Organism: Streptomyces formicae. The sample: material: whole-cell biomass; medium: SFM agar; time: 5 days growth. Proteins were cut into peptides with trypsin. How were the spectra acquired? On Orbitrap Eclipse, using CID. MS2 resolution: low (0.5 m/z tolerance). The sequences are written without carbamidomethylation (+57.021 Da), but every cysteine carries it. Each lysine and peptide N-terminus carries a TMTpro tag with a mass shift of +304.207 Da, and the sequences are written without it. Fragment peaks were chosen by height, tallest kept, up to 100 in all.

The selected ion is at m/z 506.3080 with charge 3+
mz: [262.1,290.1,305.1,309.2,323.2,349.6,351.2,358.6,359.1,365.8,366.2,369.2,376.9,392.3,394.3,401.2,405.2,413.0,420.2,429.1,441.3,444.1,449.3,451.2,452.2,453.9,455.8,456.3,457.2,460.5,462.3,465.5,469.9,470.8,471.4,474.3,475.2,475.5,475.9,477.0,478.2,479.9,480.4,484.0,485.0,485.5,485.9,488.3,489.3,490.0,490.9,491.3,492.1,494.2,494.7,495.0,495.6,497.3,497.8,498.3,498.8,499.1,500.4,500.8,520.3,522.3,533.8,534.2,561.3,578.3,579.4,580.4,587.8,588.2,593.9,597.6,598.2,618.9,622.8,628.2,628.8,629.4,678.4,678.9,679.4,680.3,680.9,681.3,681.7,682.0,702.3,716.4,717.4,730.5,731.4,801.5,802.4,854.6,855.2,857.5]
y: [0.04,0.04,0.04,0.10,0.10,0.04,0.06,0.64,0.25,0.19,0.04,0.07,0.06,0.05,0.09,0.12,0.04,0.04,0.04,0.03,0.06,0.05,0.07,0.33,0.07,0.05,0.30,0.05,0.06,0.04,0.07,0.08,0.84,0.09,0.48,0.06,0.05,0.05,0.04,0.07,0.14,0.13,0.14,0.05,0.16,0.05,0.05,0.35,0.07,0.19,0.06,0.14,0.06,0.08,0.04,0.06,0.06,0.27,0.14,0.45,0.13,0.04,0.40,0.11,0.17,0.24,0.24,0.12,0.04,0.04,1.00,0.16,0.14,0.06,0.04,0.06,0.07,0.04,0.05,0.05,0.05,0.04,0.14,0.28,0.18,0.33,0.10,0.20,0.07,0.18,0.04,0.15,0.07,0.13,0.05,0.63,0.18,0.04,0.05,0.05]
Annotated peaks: 358.6 (y_4^2), 365.8 (b_5^2), 394.3 (y_5^2), 401.2 (b_6^2), 451.2 (y_1), 452.2 (y_1 isotope), 469.9 (b_7^2), 498.3 (b_8^2), 500.4 (p-H2O^3), 520.3 (b_3), 522.3 (y_2), 533.8 (b_9^2), 579.4 (y_3), 580.4 (y_3 isotope), 716.4 (y_4), 717.4 (y_4 isotope), 730.5 (b_5), 731.4 (b_5 isotope), 801.5 (b_6), 802.4 (b_6 isotope)
Possible sequences:
1) SAGPLAHGAK (almost certain)
Modifications: only the fixed ones
Monoisotopic mass: 1515.9019 Da
Mass error: +0.2 ppm
Intensity explained: 44%
Protein: histidine kinase (KY5_5722c, A0A291QG21)
Location: 155-164
Species: Streptomyces formicae